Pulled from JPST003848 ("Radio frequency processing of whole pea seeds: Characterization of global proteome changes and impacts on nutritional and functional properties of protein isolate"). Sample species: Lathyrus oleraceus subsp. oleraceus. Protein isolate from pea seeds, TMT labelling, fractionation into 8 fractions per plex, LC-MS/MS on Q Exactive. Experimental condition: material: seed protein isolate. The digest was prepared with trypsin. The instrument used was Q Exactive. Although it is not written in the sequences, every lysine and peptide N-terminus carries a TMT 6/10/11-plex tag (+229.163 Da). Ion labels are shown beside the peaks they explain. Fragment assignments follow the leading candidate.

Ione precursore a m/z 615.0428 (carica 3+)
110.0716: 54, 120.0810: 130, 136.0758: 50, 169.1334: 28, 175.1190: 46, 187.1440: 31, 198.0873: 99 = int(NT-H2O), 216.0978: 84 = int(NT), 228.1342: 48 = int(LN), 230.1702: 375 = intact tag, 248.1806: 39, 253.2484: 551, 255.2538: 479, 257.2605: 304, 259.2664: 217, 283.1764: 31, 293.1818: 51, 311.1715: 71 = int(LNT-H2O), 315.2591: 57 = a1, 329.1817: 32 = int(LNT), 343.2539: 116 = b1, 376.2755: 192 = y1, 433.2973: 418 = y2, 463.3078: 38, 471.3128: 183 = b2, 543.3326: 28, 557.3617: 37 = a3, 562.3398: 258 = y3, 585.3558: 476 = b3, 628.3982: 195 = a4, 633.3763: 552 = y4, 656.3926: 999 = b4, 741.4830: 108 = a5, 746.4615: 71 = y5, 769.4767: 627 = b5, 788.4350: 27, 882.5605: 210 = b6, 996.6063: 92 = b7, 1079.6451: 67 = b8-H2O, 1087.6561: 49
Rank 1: IQNAILNTIAEGK (0.99)
Chemical formula: C76[13C]8H145N19[15N]2O24; Precursor mass error: +4.6 ppm; Explained intensity: 71%